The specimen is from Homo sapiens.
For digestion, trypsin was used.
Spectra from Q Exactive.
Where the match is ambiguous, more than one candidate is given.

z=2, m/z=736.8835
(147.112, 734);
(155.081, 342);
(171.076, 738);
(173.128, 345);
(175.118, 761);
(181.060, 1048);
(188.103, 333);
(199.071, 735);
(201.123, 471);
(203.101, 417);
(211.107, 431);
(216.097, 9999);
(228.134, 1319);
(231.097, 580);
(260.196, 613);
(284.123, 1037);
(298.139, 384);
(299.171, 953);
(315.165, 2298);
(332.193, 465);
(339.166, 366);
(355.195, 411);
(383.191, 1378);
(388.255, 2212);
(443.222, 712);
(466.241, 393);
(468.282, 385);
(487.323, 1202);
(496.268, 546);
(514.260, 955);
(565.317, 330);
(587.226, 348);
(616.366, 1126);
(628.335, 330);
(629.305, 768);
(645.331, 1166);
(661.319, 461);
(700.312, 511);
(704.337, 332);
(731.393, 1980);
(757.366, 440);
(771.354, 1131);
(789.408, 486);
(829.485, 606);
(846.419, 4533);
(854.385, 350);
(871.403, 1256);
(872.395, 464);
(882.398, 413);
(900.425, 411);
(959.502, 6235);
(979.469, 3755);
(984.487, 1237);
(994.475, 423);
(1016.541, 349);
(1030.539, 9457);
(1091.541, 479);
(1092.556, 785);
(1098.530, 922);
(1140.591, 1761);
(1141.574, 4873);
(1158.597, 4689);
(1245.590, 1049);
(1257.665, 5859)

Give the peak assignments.
y1 = 147.112 | a2 = 188.103 | b2-17 = 199.071 | b2 = 216.097 | int QV = 228.134 | y2 = 260.196 | b3-17 = 298.139 | int VQA = 299.171 | b3 = 315.165 | y4 = 388.255 | b4 = 443.222 | y5 = 487.323 | b5 = 514.260 | y6 = 616.366 | y7 = 731.393 | y8 = 846.419 | y9 = 959.502 | y10 = 1030.539 | y11-18 = 1140.591 | y11-17 = 1141.574 | y11 = 1158.597 | y12 = 1257.665

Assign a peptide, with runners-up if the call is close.
* SQVQALDDEVGALK (99%)

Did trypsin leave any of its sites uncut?
Missed cleavages: none.

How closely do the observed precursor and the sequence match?
We calculate m/z 736.8832, so the error is +0.4 ppm.